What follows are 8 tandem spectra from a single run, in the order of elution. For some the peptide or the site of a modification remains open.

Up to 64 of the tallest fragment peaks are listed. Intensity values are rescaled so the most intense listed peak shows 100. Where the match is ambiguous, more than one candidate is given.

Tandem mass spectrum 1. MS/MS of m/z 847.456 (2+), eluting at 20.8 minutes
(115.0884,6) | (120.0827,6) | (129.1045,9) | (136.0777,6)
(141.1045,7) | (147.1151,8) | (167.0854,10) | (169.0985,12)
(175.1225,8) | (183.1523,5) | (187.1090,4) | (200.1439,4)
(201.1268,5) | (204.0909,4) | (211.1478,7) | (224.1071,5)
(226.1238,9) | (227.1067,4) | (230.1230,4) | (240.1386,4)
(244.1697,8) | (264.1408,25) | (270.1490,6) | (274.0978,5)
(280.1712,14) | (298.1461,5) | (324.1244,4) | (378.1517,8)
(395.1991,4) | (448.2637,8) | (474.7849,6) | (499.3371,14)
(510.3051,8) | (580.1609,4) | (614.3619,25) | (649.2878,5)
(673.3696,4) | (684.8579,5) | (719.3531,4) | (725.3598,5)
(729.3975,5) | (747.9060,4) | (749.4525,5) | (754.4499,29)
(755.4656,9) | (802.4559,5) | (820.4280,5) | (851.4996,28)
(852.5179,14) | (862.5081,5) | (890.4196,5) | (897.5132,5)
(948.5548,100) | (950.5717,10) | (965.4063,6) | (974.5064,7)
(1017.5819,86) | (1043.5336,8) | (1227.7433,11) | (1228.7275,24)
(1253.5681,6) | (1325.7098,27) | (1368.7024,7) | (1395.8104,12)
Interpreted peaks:
ion	m/z
y10	948.55
y11-H3PO4	1017.58
y8	754.45
y9	851.50
y13	1325.71
y13-H3PO4++	614.36
b3-H2O	280.17
y5	499.34
internal PA	169.10
y15-H3PO4	1395.81
y13-H3PO4	1227.74
y1-H2O	129.10
b5-H2O	448.26
y1	147.12
internal PL	211.15
internal PA-CO	141.10
y10++	474.78
internal TPA	270.15
b2	201.13
internal PL-CO	183.15
internal APA	240.14
Suggested sequence: VTPAPLS(ph)PPPSAPAALK
Estimated confidence: probable, 90%

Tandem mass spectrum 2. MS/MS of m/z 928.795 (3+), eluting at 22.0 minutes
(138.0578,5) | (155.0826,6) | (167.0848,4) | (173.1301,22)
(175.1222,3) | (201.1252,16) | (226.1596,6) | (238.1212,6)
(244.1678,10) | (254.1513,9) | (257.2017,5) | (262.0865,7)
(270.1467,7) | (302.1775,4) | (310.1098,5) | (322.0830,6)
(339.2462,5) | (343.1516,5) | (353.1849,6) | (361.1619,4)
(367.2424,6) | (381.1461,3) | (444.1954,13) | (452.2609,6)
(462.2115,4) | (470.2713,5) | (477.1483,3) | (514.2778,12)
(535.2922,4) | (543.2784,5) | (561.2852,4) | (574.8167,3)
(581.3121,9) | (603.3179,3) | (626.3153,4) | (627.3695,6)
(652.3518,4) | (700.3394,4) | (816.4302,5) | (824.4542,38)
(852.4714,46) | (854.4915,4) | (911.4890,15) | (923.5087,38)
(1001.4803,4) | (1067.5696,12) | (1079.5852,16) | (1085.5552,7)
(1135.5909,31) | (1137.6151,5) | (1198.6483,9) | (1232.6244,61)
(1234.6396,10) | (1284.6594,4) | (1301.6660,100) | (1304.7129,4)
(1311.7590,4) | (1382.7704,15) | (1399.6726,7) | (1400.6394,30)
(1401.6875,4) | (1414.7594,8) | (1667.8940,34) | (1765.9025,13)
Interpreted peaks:
ion	m/z
y12-H3PO4	1301.67
y7	852.47
y8	923.51
y16-H3PO4	1667.89
y10	1135.59
a2	173.13
b2	201.13
y16	1765.90
b4-H2O	444.20
y4	514.28
internal PGV	254.15
y13-H3PO4	1414.76
internal TC(cam)	262.09
y12	1399.67
internal PG	155.08
y5	627.37
y12++	700.34
b3	302.18
b5	561.29
b4	462.21
b9-H2O	1001.48
y1	175.12
Suggested sequence: TVTC(cam)VTVEEPGVLPS(ph)PDAPQITTHR
Estimated confidence: probable, 90%

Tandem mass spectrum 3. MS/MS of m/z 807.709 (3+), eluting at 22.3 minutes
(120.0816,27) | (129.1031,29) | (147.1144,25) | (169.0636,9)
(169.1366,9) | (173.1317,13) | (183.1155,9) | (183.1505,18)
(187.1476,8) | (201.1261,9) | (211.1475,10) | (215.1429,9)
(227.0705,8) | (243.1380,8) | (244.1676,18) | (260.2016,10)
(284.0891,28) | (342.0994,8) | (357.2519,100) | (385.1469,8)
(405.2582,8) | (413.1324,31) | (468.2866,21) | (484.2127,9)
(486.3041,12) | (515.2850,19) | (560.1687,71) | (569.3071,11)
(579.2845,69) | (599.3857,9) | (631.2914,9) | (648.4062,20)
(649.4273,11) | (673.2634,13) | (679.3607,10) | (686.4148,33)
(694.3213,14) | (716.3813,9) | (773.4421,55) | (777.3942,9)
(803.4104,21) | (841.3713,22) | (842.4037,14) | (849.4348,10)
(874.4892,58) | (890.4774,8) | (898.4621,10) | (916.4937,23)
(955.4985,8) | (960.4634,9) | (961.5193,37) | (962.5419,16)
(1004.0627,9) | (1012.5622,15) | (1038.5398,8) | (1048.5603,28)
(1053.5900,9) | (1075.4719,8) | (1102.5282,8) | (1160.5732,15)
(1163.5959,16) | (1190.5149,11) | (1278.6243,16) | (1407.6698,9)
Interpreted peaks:
ion	m/z
y3	357.25
y8	874.49
y7	773.44
y9	961.52
y6	686.41
y1-H2O	129.10
y10	1048.56
F immonium	120.08
y1	147.11
b8-H3PO4	916.49
y4-H2O	468.29
b7-H3PO4	803.41
internal PL-CO	183.15
y12	1278.62
y11	1163.60
b10-H3PO4	1160.57
a2	173.13
y4	486.30
b5-H2O	569.31
internal PL	211.15
y2	260.20
b2	201.13
y5	599.39
y13	1407.67
y12-NH3++	631.29
internal LE-CO	215.14
b6-H2O	716.38
b2-H2O	183.12
internal LE	243.14
Suggested sequence: ISEKEFS(ph)LEDDSSTSSLEPLK
Estimated confidence: favoured, 65%
Alternative assignments: IS(ph)EKEFSLEDDSSTSSLEPLK (outside chance, 35%)

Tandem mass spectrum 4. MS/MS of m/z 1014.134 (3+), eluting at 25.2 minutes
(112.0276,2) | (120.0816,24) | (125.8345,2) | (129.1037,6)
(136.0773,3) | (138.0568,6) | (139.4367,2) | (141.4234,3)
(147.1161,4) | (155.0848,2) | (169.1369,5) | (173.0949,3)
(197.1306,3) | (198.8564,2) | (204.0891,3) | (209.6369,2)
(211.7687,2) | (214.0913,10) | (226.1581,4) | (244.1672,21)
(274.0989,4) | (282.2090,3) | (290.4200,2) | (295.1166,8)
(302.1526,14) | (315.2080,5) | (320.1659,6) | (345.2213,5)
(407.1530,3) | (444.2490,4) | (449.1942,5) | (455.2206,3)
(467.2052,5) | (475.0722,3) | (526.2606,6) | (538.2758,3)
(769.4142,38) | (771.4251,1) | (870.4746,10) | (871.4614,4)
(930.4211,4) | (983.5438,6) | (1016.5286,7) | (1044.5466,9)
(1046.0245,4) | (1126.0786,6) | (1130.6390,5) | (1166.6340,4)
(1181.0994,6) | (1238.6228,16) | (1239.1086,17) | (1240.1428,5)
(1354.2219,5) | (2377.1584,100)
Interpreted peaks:
ion	m/z
y21-H3PO4	2377.16
y7	769.41
F immonium	120.08
y2	244.17
y22-H3PO4++	1238.62
b3-H2O	302.15
y8	870.47
y18++	1044.55
internal FM(ox)	295.12
internal PVEEA	526.26
b3	320.17
y19++	1126.08
y1-H2O	129.10
y9	983.54
y10	1130.64
internal PV-CO	169.14
b4	467.21
y3	315.21
b4-H2O	449.19
y2-H2O	226.16
y4	444.25
y1	147.12
internal PV	197.13
internal PVEE	455.22
b2	173.09
Y immonium	136.08
b2-H2O	155.08
Suggested sequence: ATFM(ox)VGS(ph)YGPRPEEYEFLTPVEEAPK
Estimated confidence: probable, 90%

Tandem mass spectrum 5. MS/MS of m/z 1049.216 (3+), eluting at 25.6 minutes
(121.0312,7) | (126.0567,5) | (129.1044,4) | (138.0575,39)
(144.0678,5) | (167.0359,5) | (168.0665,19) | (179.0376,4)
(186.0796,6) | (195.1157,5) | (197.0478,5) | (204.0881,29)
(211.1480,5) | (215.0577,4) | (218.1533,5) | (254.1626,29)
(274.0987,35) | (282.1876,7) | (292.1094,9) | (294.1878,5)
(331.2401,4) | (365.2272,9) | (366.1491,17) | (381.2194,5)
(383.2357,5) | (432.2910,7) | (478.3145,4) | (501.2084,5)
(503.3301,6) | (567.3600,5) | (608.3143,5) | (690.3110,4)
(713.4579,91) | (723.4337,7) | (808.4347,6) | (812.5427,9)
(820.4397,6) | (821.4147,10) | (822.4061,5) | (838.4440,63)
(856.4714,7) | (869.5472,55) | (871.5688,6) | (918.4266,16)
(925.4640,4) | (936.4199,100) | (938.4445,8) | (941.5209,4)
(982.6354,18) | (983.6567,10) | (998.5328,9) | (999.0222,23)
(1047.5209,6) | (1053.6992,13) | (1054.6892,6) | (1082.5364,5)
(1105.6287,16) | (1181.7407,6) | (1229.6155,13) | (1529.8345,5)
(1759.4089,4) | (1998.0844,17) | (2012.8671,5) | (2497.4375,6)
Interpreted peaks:
ion	m/z
b8	936.42
y7	713.46
b8-H3PO4	838.44
y9	869.55
b2	254.16
y10	982.64
y22-H2O	1998.08
b8-H2O	918.43
y24++	1105.63
b11	1229.62
y8	812.54
b19-H2O++	938.44
y4	432.29
y12	1181.74
y5	503.33
internal PP	195.12
y2	218.15
y1-H2O	129.10
b6-H2O	690.31
y3	331.24
Suggested sequence: RPSS(ph)SILDPPVSSGTASSSAQALGVPLATIAK
Estimated confidence: outside chance, 35%
Alternative assignments: RPS(ph)SSILDPPVSSGTASSSAQALGVPLATIAK (outside chance, 35%); RPSSS(ph)ILDPPVSSGTASSSAQALGVPLATIAK (outside chance, 20%)

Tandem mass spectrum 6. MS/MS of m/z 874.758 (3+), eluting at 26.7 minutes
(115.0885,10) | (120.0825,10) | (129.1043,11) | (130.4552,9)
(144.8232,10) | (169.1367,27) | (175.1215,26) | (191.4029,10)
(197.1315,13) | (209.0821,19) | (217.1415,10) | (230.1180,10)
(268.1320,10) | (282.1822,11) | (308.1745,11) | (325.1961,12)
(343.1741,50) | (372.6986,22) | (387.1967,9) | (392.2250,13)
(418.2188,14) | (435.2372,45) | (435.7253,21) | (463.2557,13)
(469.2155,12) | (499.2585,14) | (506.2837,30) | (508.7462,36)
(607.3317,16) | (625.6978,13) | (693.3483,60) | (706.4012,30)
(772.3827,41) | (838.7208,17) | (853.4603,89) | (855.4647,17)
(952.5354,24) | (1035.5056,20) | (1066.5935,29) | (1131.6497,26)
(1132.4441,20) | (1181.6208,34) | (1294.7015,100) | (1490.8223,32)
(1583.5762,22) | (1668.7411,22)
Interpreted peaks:
ion	m/z
y11	1294.70
y7	853.46
b7-H3PO4	693.35
b3	343.17
y3	435.24
y10	1181.62
y13	1490.82
y4	506.28
y6	706.40
y9	1066.59
internal PV-CO	169.14
y1	175.12
y8	952.54
b10	1132.44
y7-H2O++	418.22
internal PV	197.13
internal LAP	282.18
F immonium	120.08
Suggested sequence: DARPPSS(ph)PPM(ox)PVIDNVFSLAPYR
Estimated confidence: favoured, 70%
Alternative assignments: DARPPS(ph)SPPM(ox)PVIDNVFSLAPYR (outside chance, 20%)

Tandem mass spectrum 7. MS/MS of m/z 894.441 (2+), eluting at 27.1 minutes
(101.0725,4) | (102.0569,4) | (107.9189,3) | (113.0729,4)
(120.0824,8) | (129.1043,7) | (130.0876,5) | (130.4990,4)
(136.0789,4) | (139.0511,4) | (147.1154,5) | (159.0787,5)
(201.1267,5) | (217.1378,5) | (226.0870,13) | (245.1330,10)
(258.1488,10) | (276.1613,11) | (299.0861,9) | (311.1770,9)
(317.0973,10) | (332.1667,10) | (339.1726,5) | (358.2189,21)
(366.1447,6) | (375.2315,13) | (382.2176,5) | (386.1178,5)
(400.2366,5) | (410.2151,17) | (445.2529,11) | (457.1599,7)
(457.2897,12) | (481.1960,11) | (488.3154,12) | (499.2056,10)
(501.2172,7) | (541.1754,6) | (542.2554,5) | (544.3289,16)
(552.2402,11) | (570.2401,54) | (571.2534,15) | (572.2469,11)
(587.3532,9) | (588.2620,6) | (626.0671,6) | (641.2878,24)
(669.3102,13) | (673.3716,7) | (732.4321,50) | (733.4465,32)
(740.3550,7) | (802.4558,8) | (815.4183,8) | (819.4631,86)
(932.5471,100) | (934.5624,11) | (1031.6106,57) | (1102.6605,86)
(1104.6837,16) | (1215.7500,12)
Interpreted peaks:
ion	m/z
y8	932.55
y7	819.46
y10	1102.66
y9	1031.61
y6	732.43
y3	375.23
y4	488.32
y11	1215.75
y2	276.16
internal PF	245.13
y2-H2O	258.15
F immonium	120.08
y7-NH3	802.46
y14++	815.42
y1-H2O	129.10
y1	147.12
internal IS	201.13
b2	159.08
y1-NH3	130.09
E immonium	102.06
Suggested sequence: ASSC(cam)S(ph)LAVISPFLVEK
Estimated confidence: uncertain, 50%
Alternative assignments: ASS(ph)C(cam)SLAVISPFLVEK (uncertain, 45%)

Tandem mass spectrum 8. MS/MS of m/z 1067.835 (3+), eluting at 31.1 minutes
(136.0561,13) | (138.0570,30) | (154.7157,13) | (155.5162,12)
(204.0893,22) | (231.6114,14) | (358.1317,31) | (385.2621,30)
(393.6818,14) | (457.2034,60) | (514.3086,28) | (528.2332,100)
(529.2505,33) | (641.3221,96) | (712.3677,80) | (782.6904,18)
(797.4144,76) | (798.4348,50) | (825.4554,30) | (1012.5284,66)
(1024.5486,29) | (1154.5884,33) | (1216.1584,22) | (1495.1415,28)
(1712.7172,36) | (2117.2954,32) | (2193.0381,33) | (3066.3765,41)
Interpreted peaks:
ion	m/z
b5	528.23
b6	641.32
b7	712.37
y7	797.41
y9	1012.53
b4	457.20
y11	1154.59
b3	358.13
y3	385.26
b8	825.46
b10	1024.55
y4	514.31
Suggested sequence: (ac)-ADEVALALQAAGS(ph)PSAAAAMEAASQPADEPLR
Estimated confidence: favoured, 75%
Alternative assignments: (ac)-ADEVALALQAAGSPS(ph)AAAAMEAASQPADEPLR (outside chance, 15%)

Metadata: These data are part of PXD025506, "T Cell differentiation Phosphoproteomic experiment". This one is from Mus musculus. Conditions of this sample: strain: D10.G4.1 T cell line; material: CD4+ T cells; time: 10 min; medium: RPMI 1640 with 10% fetal bovine serum and IL-2; extract: Fe-NTA phosphopeptide enrichment of tryptic digest. The sample was digested using trypsin. MS used: Q Exactive HF.